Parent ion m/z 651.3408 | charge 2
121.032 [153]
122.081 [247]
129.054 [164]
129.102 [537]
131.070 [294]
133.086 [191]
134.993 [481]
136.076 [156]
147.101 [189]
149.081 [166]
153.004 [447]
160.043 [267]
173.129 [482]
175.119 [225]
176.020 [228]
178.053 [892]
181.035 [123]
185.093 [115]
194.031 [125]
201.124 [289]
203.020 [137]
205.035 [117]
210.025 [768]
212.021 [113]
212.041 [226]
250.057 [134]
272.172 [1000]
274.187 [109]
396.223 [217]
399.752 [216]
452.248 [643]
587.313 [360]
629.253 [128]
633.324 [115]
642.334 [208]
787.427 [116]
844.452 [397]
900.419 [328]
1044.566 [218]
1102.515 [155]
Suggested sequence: QESLGSLPSEVR (prob. 90%)
Modified residues: none
Chemical formula: C54H92N16O21
Monoisotopic mass: 1300.6623 Da
Explained intensity: 14%
Bond coverage: 6 of 11
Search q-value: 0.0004
Source protein: Zinc finger protein with KRAB and SCAN domains 3 (Zkscan3, Q91VW9)
Position in protein: 177-188
Taxon: Mus musculus
Residues the ladder does not order: Q1-E2, S3-L4, S6-L7, P8-E10
Annotated peaks: {"175.12": "y1+", "274.19": "y2+", "587.31": "y5+", "642.33": "prec-H2O++", "787.43": "y7+", "844.45": "y8+", "1044.57": "y10+"}

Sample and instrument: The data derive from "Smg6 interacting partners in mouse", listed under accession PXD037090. This one is from Mus musculus. Sample conditions: material: testis lysate; treatment: immunoprecipitation with anti-SMG6. Cleaved with trypsin. Instrument: LTQ Orbitrap Elite (fragmentation by HCD).